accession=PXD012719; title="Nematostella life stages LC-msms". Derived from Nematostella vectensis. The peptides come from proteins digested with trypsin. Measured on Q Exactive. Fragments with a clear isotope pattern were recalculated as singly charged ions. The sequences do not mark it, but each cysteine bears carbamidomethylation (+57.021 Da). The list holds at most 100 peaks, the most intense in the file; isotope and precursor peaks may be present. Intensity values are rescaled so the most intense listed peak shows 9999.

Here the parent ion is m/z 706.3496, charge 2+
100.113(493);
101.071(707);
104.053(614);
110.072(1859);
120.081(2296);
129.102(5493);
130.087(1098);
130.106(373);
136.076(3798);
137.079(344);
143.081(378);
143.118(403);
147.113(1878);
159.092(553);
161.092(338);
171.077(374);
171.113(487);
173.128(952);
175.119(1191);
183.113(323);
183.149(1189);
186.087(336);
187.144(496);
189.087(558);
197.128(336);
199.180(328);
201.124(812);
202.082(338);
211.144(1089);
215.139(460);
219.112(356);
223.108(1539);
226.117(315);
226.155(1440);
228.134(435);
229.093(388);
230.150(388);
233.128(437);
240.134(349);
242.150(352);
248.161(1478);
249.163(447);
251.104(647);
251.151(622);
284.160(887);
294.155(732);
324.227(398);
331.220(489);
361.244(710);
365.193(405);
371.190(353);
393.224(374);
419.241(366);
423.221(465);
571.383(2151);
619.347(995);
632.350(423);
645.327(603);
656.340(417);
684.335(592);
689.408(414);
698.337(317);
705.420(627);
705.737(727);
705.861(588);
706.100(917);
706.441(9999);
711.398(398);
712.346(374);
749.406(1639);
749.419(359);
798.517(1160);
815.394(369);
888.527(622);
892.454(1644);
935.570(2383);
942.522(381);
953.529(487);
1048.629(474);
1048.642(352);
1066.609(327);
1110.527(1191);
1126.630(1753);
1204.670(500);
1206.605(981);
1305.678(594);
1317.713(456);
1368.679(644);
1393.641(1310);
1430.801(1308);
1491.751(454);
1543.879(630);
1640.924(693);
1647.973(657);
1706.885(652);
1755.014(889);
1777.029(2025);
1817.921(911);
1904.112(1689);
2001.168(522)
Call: STLSMWSPVFEK
How sure: 99%
Also possible: nothing close
Modified residues: none; Chemical formula: C65H98N14O19S; Precursor error: -0.5 ppm; Intensity explained: 21%; Cleavages seen: 6 of 11; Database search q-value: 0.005; Source protein: BTB domain-containing protein (NEMVEDRAFT_v1g248552, A7T1W2); Organism: Nematostella vectensis
Explained peaks: 104.053 (immonium M), 120.081 (immonium F), 129.102 (y(1)-H2O), 130.087 (y(1)-NH3), 130.106 (y(1)-H2O isotope), 147.113 (y(1)), 159.092 (immonium W), 161.092 (a(2)), 171.077 (b(2)-H2O), 189.087 (b(2)), 284.160 (b(3)-H2O), 371.190 (b(4)-H2O), 423.221 (y(3)), 619.347 (y(5)), 892.454 (y(7)), 1110.527 (y(9))